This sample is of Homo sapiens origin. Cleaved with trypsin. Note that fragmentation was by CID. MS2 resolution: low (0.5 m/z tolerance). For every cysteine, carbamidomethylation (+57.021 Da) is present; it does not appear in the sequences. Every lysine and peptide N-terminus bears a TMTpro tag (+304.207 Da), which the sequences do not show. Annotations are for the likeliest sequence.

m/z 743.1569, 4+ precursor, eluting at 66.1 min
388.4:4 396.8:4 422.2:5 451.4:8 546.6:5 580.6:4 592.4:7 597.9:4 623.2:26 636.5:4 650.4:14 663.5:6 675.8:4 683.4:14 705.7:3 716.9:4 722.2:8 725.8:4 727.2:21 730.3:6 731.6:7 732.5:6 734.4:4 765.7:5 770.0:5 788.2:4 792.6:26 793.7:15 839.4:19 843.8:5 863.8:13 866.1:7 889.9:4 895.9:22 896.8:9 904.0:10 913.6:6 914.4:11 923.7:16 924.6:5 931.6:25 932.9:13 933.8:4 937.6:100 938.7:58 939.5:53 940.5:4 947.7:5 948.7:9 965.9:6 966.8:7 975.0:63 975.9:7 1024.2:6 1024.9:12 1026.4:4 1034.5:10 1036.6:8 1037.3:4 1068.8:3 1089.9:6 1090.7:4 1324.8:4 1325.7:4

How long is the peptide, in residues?
The peptide is 21 residues long.

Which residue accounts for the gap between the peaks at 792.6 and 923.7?
Observed 131.1, residue mass 131.0, matched to methionine (M).

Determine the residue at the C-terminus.
R = arginine.

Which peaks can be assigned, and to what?
  636.5 y5
  623.2 y10 2+
  839.4 y11 2+ +K
  895.9 y12 2+ +I
  975.0 y14 2+ +SA
  650.4 y14 3+
  1024.2 y15 2+ +V
  683.4 y15 3+
  1089.9 y16 2+ +M
  727.2 y16 3+
  592.4 b3 +ASE
  663.5 b4 +A
  792.6 b5 +E
  923.7 b6 +M
  863.8 b11 2+
  932.9 b20 3+
  793.7 b5 iso1
  924.6 b6 iso1

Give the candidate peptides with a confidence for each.
ASEAEMVSAIKPPREEFLNSR (confident, 99%)

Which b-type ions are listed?
b3, b4, b5, b6, b11 and b20.

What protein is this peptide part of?
B-cell lymphoma 6 protein (BCL6, P41182), residues 127 to 147.